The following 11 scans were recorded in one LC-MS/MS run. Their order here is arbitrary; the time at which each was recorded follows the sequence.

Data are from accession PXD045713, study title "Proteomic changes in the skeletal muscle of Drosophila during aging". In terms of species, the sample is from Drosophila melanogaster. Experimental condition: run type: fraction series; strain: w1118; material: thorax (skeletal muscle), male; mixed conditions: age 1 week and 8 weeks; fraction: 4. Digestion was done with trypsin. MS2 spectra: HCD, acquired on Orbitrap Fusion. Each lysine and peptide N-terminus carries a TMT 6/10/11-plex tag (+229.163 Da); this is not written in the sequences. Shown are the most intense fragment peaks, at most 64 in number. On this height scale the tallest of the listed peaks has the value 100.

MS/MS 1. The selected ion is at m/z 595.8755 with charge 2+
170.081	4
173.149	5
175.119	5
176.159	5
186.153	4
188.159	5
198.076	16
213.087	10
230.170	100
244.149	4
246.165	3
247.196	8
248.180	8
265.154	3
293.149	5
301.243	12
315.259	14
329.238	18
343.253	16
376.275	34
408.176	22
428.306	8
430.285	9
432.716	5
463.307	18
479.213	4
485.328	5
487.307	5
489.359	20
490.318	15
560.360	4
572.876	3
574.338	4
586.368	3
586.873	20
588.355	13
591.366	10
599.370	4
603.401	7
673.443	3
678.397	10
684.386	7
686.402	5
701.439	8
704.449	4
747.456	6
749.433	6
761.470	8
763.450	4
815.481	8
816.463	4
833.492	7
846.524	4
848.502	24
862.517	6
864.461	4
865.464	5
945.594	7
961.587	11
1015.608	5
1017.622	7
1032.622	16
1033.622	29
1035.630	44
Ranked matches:
  LSGTINK (firm, 99%)
Annotation:
170.081	4	n/a
173.149	5	n/a
175.119	5	n/a
176.159	5	n/a
186.153	4	n/a
188.159	5	n/a
198.076	16	n/a
213.087	10	n/a
230.170	100	whole tag
244.149	4	n/a
246.165	3	n/a
247.196	8	n/a
248.180	8	n/a
265.154	3	n/a
293.149	5	n/a
301.243	12	n/a
315.259	14	a1
329.238	18	n/a
343.253	16	b1
376.275	34	y1
408.176	22	n/a
428.306	8	n/a
430.285	9	b2
432.716	5	n/a
463.307	18	n/a
479.213	4	n/a
485.328	5	n/a
487.307	5	b3
489.359	20	n/a
490.318	15	y2
560.360	4	a4
572.876	3	n/a
574.338	4	n/a
586.368	3	n/a
586.873	20	precursor-H2O^2
588.355	13	b4
591.366	10	n/a
599.370	4	n/a
603.401	7	y3
673.443	3	a5
678.397	10	n/a
684.386	7	n/a
686.402	5	n/a
701.439	8	b5
704.449	4	y4
747.456	6	n/a
749.433	6	n/a
761.470	8	y5
763.450	4	n/a
815.481	8	b6
816.463	4	n/a
833.492	7	n/a
846.524	4	n/a
848.502	24	y6
862.517	6	n/a
864.461	4	n/a
865.464	5	n/a
945.594	7	n/a
961.587	11	n/a
1015.608	5	n/a
1017.622	7	n/a
1032.622	16	n/a
1033.622	29	n/a
1035.630	44	n/a
Retention time: 41.9 min

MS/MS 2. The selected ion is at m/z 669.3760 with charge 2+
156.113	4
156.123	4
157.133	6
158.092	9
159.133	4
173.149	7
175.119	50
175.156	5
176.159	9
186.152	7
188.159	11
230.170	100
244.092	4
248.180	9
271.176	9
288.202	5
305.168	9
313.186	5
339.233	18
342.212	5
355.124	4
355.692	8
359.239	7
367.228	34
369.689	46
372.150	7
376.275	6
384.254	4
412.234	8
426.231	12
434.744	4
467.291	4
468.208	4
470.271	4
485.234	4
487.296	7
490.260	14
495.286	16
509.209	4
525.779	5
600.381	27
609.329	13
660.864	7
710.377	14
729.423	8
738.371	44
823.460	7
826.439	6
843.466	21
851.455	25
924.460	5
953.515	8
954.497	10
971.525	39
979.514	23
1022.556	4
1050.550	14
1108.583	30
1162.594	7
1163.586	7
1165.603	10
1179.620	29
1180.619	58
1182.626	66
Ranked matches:
  HQNEIQAIR (firm, 99%)
Annotation:
156.113	4	n/a
156.123	4	n/a
157.133	6	n/a
158.092	9	y1-NH3
159.133	4	n/a
173.149	7	n/a
175.119	50	y1
175.156	5	n/a
176.159	9	n/a
186.152	7	n/a
188.159	11	n/a
230.170	100	whole tag
244.092	4	NE internal
248.180	9	n/a
271.176	9	y2-NH3
288.202	5	y2
305.168	9	n/a
313.186	5	IQA internal
339.233	18	a1
342.212	5	y3-NH3
355.124	4	n/a
355.692	8	n/a
359.239	7	y3
367.228	34	b1
369.689	46	b4^2
372.150	7	QNE internal
376.275	6	n/a
384.254	4	n/a
412.234	8	n/a
426.231	12	b5^2
434.744	4	n/a
467.291	4	a2
468.208	4	n/a
470.271	4	y4-NH3
485.234	4	QNEI internal
487.296	7	y4
490.260	14	b6^2
495.286	16	b2
509.209	4	n/a
525.779	5	b7^2
600.381	27	y5
609.329	13	b3
660.864	7	precursor-NH3^2
710.377	14	a4
729.423	8	y6
738.371	44	b4
823.460	7	a5
826.439	6	y7-NH3
843.466	21	y7
851.455	25	b5
924.460	5	n/a
953.515	8	y8-H2O
954.497	10	y8-NH3
971.525	39	y8
979.514	23	b6
1022.556	4	a7
1050.550	14	b7
1108.583	30	n/a
1162.594	7	n/a
1163.586	7	n/a
1165.603	10	n/a
1179.620	29	n/a
1180.619	58	n/a
1182.626	66	n/a
Retention time: 28.6 min

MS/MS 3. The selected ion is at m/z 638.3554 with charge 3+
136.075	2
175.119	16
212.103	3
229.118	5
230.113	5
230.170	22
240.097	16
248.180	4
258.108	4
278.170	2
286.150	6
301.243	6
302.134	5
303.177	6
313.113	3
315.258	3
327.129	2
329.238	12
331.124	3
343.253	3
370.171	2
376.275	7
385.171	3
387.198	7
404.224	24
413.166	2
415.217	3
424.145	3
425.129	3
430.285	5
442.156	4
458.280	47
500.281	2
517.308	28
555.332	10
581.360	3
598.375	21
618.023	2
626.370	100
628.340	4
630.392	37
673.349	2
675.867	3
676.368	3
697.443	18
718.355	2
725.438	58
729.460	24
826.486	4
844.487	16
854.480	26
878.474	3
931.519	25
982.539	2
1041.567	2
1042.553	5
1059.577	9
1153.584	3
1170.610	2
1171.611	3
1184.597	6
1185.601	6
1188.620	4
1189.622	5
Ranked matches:
  VEPAVEQSDVLITQR (firm, 99%)
Annotation:
136.075	2	n/a
175.119	16	y1
212.103	3	TQ-H2O internal
229.118	5	VE internal
230.113	5	TQ internal
230.170	22	whole tag
240.097	16	EQ-H2O internal
248.180	4	n/a
258.108	4	EQ internal
278.170	2	n/a
286.150	6	y2-NH3
301.243	6	a1
302.134	5	SDV internal
303.177	6	y2
313.113	3	QSD-H2O internal
315.258	3	n/a
327.129	2	n/a
329.238	12	b1
331.124	3	QSD internal
343.253	3	n/a
370.171	2	n/a
376.275	7	n/a
385.171	3	n/a
387.198	7	y3-NH3
404.224	24	y3
413.166	2	n/a
415.217	3	SDVL internal
424.145	3	n/a
425.129	3	n/a
430.285	5	a2
442.156	4	n/a
458.280	47	b2
500.281	2	y4-NH3
517.308	28	y4
555.332	10	b3
581.360	3	n/a
598.375	21	a4
618.023	2	n/a
626.370	100	b4
628.340	4	n/a
630.392	37	y5
673.349	2	n/a
675.867	3	n/a
676.368	3	n/a
697.443	18	a5
718.355	2	n/a
725.438	58	b5
729.460	24	y6
826.486	4	a6
844.487	16	y7
854.480	26	b6
878.474	3	n/a
931.519	25	y8
982.539	2	b7
1041.567	2	y9-H2O
1042.553	5	y9-NH3
1059.577	9	y9
1153.584	3	n/a
1170.610	2	y10-H2O
1171.611	3	y10-H2O iso1
1184.597	6	b9
1185.601	6	b9 iso1
1188.620	4	y10
1189.622	5	y10 iso1
Retention time: 66.5 min

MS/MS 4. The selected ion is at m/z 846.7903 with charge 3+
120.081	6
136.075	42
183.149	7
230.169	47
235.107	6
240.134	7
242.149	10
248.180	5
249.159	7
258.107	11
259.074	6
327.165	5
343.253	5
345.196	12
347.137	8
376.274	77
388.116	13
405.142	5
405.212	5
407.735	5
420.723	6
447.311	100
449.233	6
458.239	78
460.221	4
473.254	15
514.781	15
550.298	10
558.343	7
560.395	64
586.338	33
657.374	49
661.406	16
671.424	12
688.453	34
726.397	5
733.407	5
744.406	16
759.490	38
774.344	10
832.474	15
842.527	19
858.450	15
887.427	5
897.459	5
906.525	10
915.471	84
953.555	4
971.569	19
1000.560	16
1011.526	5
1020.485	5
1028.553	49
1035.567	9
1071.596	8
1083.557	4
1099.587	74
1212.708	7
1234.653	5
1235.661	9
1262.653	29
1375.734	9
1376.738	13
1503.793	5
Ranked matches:
  DQLASNGLAYLQEM[Oxidation]AQLAK (firm, 99%)
Annotation:
120.081	6	n/a
136.075	42	Imm-Y
183.149	7	n/a
230.169	47	whole tag
235.107	6	AY internal
240.134	7	n/a
242.149	10	QL internal
248.180	5	n/a
249.159	7	n/a
258.107	11	QE internal
259.074	6	n/a
327.165	5	n/a
343.253	5	n/a
345.196	12	b1
347.137	8	M[Oxidation]AQ internal
376.274	77	y1
388.116	13	n/a
405.142	5	QEM[Oxidation] internal
405.212	5	YLQ internal
407.735	5	n/a
420.723	6	n/a
447.311	100	y2
449.233	6	n/a
458.239	78	n/a
460.221	4	M[Oxidation]AQL internal
473.254	15	b2
514.781	15	n/a
550.298	10	n/a
558.343	7	a3
560.395	64	y3
586.338	33	b3
657.374	49	b4
661.406	16	n/a
671.424	12	y4-NH3
688.453	34	y4
726.397	5	b5-H2O
733.407	5	n/a
744.406	16	b5
759.490	38	y5
774.344	10	n/a
832.474	15	n/a
842.527	19	y6-CH4SO
858.450	15	b6
887.427	5	n/a
897.459	5	b7-H2O
906.525	10	y6
915.471	84	b7
953.555	4	n/a
971.569	19	y7-CH4SO
1000.560	16	a8
1011.526	5	b8-NH3
1020.485	5	n/a
1028.553	49	b8
1035.567	9	y7
1071.596	8	a9
1083.557	4	n/a
1099.587	74	b9
1212.708	7	y9-CH4SO
1234.653	5	a10
1235.661	9	n/a
1262.653	29	b10
1375.734	9	b11
1376.738	13	b11 iso1
1503.793	5	b12
Retention time: 131.2 min

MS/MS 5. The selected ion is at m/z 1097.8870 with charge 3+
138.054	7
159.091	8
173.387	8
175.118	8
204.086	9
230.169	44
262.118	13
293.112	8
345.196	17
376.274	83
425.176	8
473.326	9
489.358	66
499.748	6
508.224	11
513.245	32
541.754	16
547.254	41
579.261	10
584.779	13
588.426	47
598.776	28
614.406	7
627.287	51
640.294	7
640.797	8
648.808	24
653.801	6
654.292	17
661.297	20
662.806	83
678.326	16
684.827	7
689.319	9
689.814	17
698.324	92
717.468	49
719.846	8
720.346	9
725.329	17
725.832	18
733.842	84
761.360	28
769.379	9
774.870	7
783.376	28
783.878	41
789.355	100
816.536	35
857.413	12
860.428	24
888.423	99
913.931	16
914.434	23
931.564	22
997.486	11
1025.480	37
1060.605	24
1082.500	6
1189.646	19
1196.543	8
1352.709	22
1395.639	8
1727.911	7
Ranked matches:
  DSDNQVHGNGAAAVFNLYEEDVEVIK (firm, 99%)
Annotation:
138.054	7	n/a
159.091	8	n/a
173.387	8	n/a
175.118	8	n/a
204.086	9	n/a
230.169	44	whole tag
262.118	13	FN internal
293.112	8	YE internal
345.196	17	b1
376.274	83	y1
425.176	8	n/a
473.326	9	n/a
489.358	66	y2
499.748	6	n/a
508.224	11	n/a
513.245	32	b7^2
541.754	16	b8^2
547.254	41	b3
579.261	10	n/a
584.779	13	n/a
588.426	47	y3
598.776	28	b9^2
614.406	7	n/a
627.287	51	b10^2
640.294	7	n/a
640.797	8	n/a
648.808	24	n/a
653.801	6	b11-H2O^2
654.292	17	b11-NH3^2
661.297	20	b4
662.806	83	b11^2
678.326	16	n/a
684.827	7	n/a
689.319	9	b12-H2O^2
689.814	17	b12-NH3^2
698.324	92	b12^2
717.468	49	y4
719.846	8	n/a
720.346	9	n/a
725.329	17	b13-NH3^2
725.832	18	b13-NH3^2 iso1
733.842	84	b13^2
761.360	28	a5
769.379	9	n/a
774.870	7	b14-NH3^2
783.376	28	b14^2
783.878	41	b14^2 iso1
789.355	100	b5
816.536	35	y5
857.413	12	n/a
860.428	24	a6
888.423	99	b6
913.931	16	b16^2
914.434	23	b16^2 iso1
931.564	22	y6
997.486	11	a7
1025.480	37	b7
1060.605	24	y7
1082.500	6	b8
1189.646	19	y8
1196.543	8	b9
1352.709	22	y9
1395.639	8	b12
1727.911	7	n/a
Retention time: 109.3 min

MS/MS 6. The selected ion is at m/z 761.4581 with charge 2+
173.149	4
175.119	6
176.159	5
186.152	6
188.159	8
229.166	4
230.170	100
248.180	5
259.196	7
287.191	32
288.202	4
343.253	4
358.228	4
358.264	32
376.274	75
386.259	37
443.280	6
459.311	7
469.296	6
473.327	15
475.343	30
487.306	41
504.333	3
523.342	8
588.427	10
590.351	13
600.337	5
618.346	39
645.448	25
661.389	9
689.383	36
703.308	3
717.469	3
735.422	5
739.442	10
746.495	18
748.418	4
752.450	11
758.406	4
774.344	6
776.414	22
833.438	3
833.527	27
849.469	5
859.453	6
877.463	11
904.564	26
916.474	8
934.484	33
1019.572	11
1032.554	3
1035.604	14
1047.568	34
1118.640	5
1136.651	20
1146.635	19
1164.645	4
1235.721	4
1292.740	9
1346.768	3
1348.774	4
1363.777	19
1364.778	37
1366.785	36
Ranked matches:
  GVTMASTGLVK (firm, 99%)
Annotation:
173.149	4	n/a
175.119	6	n/a
176.159	5	n/a
186.152	6	n/a
188.159	8	n/a
229.166	4	n/a
230.170	100	whole tag
248.180	5	n/a
259.196	7	a1
287.191	32	b1
288.202	4	n/a
343.253	4	n/a
358.228	4	n/a
358.264	32	a2
376.274	75	y1
386.259	37	b2
443.280	6	n/a
459.311	7	a3
469.296	6	b3-H2O
473.327	15	n/a
475.343	30	y2
487.306	41	b3
504.333	3	n/a
523.342	8	n/a
588.427	10	y3
590.351	13	a4
600.337	5	b4-H2O
618.346	39	b4
645.448	25	y4
661.389	9	a5
689.383	36	b5
703.308	3	n/a
717.469	3	n/a
735.422	5	n/a
739.442	10	n/a
746.495	18	y5
748.418	4	a6
752.450	11	precursor-H2O^2
758.406	4	b6-H2O
774.344	6	n/a
776.414	22	b6
833.438	3	n/a
833.527	27	y6
849.469	5	a7
859.453	6	b7-H2O
877.463	11	b7
904.564	26	y7
916.474	8	b8-H2O
934.484	33	b8
1019.572	11	a9
1032.554	3	n/a
1035.604	14	y8
1047.568	34	b9
1118.640	5	y9-H2O
1136.651	20	y9
1146.635	19	b10
1164.645	4	n/a
1235.721	4	y10
1292.740	9	n/a
1346.768	3	n/a
1348.774	4	n/a
1363.777	19	n/a
1364.778	37	n/a
1366.785	36	n/a
Retention time: 64.0 min

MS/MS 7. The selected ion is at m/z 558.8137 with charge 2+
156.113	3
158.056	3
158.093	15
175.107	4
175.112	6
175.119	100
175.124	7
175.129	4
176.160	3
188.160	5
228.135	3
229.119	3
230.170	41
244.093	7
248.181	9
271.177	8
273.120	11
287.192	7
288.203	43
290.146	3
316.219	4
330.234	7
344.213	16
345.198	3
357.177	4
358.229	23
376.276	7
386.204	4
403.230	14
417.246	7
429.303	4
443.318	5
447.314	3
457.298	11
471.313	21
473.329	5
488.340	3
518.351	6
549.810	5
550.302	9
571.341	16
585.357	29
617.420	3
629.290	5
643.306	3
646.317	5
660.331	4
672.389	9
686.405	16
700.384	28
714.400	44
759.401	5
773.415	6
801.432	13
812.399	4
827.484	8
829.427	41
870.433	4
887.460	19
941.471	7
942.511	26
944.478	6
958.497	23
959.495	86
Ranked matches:
  NIQELDR (firm, 99%)
Annotation:
156.113	3	n/a
158.056	3	n/a
158.093	15	y1-NH3
175.107	4	n/a
175.112	6	n/a
175.119	100	y1
175.124	7	n/a
175.129	4	n/a
176.160	3	n/a
188.160	5	n/a
228.135	3	n/a
229.119	3	n/a
230.170	41	whole tag
244.093	7	n/a
248.181	9	n/a
271.177	8	n/a
273.120	11	y2-NH3
287.192	7	n/a
288.203	43	n/a
290.146	3	y2
316.219	4	a1
330.234	7	n/a
344.213	16	b1
345.198	3	n/a
357.177	4	n/a
358.229	23	n/a
376.276	7	n/a
386.204	4	y3-NH3
403.230	14	y3
417.246	7	n/a
429.303	4	a2
443.318	5	n/a
447.314	3	n/a
457.298	11	b2
471.313	21	n/a
473.329	5	n/a
488.340	3	n/a
518.351	6	n/a
549.810	5	precursor-H2O^2
550.302	9	precursor-NH3^2
571.341	16	n/a
585.357	29	b3
617.420	3	n/a
629.290	5	n/a
643.306	3	y5-NH3
646.317	5	n/a
660.331	4	y5
672.389	9	n/a
686.405	16	a4
700.384	28	n/a
714.400	44	b4
759.401	5	n/a
773.415	6	y6
801.432	13	n/a
812.399	4	n/a
827.484	8	b5
829.427	41	n/a
870.433	4	n/a
887.460	19	n/a
941.471	7	n/a
942.511	26	b6
944.478	6	n/a
958.497	23	n/a
959.495	86	n/a
Retention time: 35.2 min

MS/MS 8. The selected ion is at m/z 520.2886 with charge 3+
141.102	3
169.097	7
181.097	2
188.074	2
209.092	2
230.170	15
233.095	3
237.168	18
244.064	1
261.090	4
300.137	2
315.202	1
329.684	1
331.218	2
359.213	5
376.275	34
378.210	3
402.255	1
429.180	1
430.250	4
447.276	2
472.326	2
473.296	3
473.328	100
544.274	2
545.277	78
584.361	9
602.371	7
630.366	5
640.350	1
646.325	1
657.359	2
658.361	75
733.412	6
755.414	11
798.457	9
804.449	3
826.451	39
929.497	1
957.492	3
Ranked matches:
  EADLPAMEPK (firm, 99%)
Annotation:
141.102	3	PA-CO internal
169.097	7	PA internal
181.097	2	n/a
188.074	2	n/a
209.092	2	n/a
230.170	15	whole tag
233.095	3	ME-CO internal
237.168	18	y2^2
244.064	1	n/a
261.090	4	ME internal
300.137	2	PAM internal
315.202	1	n/a
329.684	1	n/a
331.218	2	a1
359.213	5	b1
376.275	34	y1
378.210	3	n/a
402.255	1	a2
429.180	1	PAME internal
430.250	4	b2
447.276	2	n/a
472.326	2	n/a
473.296	3	n/a
473.328	100	y2
544.274	2	n/a
545.277	78	b3
584.361	9	y3-H2O
602.371	7	y3
630.366	5	a4
640.350	1	b4-H2O
646.325	1	n/a
657.359	2	n/a
658.361	75	b4
733.412	6	y4
755.414	11	b5
798.457	9	a6
804.449	3	y5
826.451	39	b6
929.497	1	a7
957.492	3	b7
Retention time: 58.3 min

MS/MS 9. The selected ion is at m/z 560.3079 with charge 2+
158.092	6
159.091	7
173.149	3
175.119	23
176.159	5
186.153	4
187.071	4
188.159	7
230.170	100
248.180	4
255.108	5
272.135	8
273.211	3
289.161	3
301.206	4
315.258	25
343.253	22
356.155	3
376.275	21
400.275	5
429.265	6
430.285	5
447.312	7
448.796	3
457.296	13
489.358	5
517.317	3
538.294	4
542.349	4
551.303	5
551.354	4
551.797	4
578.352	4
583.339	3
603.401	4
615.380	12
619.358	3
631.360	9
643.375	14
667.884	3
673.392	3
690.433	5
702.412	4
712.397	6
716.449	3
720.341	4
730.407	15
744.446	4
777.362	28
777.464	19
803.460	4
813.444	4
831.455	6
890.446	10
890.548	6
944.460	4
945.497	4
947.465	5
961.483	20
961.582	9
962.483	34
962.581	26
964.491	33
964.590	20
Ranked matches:
  IGGWSTNR (firm, 99%)
Annotation:
158.092	6	y1-NH3
159.091	7	Imm-W
173.149	3	n/a
175.119	23	y1
176.159	5	n/a
186.153	4	n/a
187.071	4	n/a
188.159	7	n/a
230.170	100	whole tag
248.180	4	n/a
255.108	5	n/a
272.135	8	y2-NH3
273.211	3	n/a
289.161	3	y2
301.206	4	n/a
315.258	25	a1
343.253	22	b1
356.155	3	n/a
376.275	21	n/a
400.275	5	b2
429.265	6	n/a
430.285	5	n/a
447.312	7	n/a
448.796	3	n/a
457.296	13	b3
489.358	5	n/a
517.317	3	n/a
538.294	4	n/a
542.349	4	n/a
551.303	5	precursor-H2O^2
551.354	4	n/a
551.797	4	precursor-NH3^2
578.352	4	n/a
583.339	3	n/a
603.401	4	n/a
615.380	12	a4
619.358	3	n/a
631.360	9	n/a
643.375	14	b4
667.884	3	n/a
673.392	3	n/a
690.433	5	n/a
702.412	4	a5
712.397	6	b5-H2O
716.449	3	n/a
720.341	4	y6
730.407	15	b5
744.446	4	n/a
777.362	28	y7
777.464	19	n/a
803.460	4	a6
813.444	4	b6-H2O
831.455	6	b6
890.446	10	n/a
890.548	6	n/a
944.460	4	n/a
945.497	4	b7
947.465	5	n/a
961.483	20	n/a
961.582	9	n/a
962.483	34	n/a
962.581	26	n/a
964.491	33	n/a
964.590	20	n/a
Retention time: 41.0 min

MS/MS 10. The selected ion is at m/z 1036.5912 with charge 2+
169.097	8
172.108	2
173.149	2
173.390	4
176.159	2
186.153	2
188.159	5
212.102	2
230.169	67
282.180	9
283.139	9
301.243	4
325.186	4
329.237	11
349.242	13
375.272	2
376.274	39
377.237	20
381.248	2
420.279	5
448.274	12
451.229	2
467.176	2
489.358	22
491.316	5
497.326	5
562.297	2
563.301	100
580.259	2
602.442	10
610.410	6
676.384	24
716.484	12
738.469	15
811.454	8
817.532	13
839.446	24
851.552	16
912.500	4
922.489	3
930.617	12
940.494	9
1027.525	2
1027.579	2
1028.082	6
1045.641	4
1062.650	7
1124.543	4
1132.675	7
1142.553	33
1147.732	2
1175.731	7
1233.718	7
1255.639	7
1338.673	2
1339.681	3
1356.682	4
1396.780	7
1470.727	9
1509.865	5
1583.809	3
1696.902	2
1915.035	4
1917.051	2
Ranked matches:
  FADIYTSDITNLLK (good, 90%)
Annotation:
169.097	8	n/a
172.108	2	n/a
173.149	2	n/a
173.390	4	n/a
176.159	2	n/a
186.153	2	n/a
188.159	5	n/a
212.102	2	n/a
230.169	67	whole tag
282.180	9	n/a
283.139	9	n/a
301.243	4	n/a
325.186	4	n/a
329.237	11	n/a
349.242	13	a1
375.272	2	n/a
376.274	39	y1
377.237	20	b1
381.248	2	n/a
420.279	5	a2
448.274	12	b2
451.229	2	n/a
467.176	2	YTSD internal
489.358	22	y2
491.316	5	n/a
497.326	5	n/a
562.297	2	n/a
563.301	100	b3
580.259	2	n/a
602.442	10	y3
610.410	6	n/a
676.384	24	b4
716.484	12	y4
738.469	15	n/a
811.454	8	a5
817.532	13	y5
839.446	24	b5
851.552	16	n/a
912.500	4	a6
922.489	3	b6-H2O
930.617	12	y6
940.494	9	b6
1027.525	2	b7
1027.579	2	precursor-H2O^2
1028.082	6	n/a
1045.641	4	y7
1062.650	7	n/a
1124.543	4	b8-H2O
1132.675	7	y8
1142.553	33	b8
1147.732	2	n/a
1175.731	7	n/a
1233.718	7	y9
1255.639	7	b9
1338.673	2	b10-H2O
1339.681	3	n/a
1356.682	4	b10
1396.780	7	y10
1470.727	9	b11
1509.865	5	y11
1583.809	3	b12
1696.902	2	b13
1915.035	4	n/a
1917.051	2	n/a
Retention time: 134.4 min

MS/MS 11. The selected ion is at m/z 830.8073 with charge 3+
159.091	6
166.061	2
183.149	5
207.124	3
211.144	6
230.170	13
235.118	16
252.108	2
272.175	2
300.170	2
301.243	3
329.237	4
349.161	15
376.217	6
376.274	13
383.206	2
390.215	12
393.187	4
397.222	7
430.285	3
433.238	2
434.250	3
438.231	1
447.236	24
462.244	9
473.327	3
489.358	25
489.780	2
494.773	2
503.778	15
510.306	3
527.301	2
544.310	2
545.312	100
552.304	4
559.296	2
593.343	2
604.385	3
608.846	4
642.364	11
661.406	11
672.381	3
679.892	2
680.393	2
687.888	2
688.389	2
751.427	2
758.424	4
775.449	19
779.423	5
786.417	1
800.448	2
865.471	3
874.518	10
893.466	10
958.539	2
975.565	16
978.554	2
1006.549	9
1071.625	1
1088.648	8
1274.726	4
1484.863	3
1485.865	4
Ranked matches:
  VTDPHNLPLWLTVNGDLK (firm, 99%)
Annotation:
159.091	6	Imm-W
166.061	2	n/a
183.149	5	LP-CO internal
207.124	3	PH-CO internal
211.144	6	LP internal
230.170	13	whole tag
235.118	16	PH internal
252.108	2	HN internal
272.175	2	LW-CO internal
300.170	2	LW internal
301.243	3	a1
329.237	4	b1
349.161	15	PHN internal
376.217	6	n/a
376.274	13	y1
383.206	2	n/a
390.215	12	b5^2
393.187	4	n/a
397.222	7	PLW internal
430.285	3	b2
433.238	2	n/a
434.250	3	n/a
438.231	1	b6-H2O^2
447.236	24	b6^2
462.244	9	PHNL internal
473.327	3	n/a
489.358	25	y2
489.780	2	n/a
494.773	2	b7-H2O^2
503.778	15	b7^2
510.306	3	LPLW internal
527.301	2	b3-H2O
544.310	2	n/a
545.312	100	b3
552.304	4	b8^2
559.296	2	PHNLP internal
593.343	2	n/a
604.385	3	y3
608.846	4	b9^2
642.364	11	b4
661.406	11	y4
672.381	3	PHNLPL internal
679.892	2	n/a
680.393	2	n/a
687.888	2	n/a
688.389	2	n/a
751.427	2	a5
758.424	4	b11^2
775.449	19	y5
779.423	5	b5
786.417	1	n/a
800.448	2	n/a
865.471	3	a6
874.518	10	y6
893.466	10	b6
958.539	2	y7-NH3
975.565	16	y7
978.554	2	a7
1006.549	9	b7
1071.625	1	y8-NH3
1088.648	8	y8
1274.726	4	y9
1484.863	3	y11
1485.865	4	y11 iso1
Retention time: 119.8 min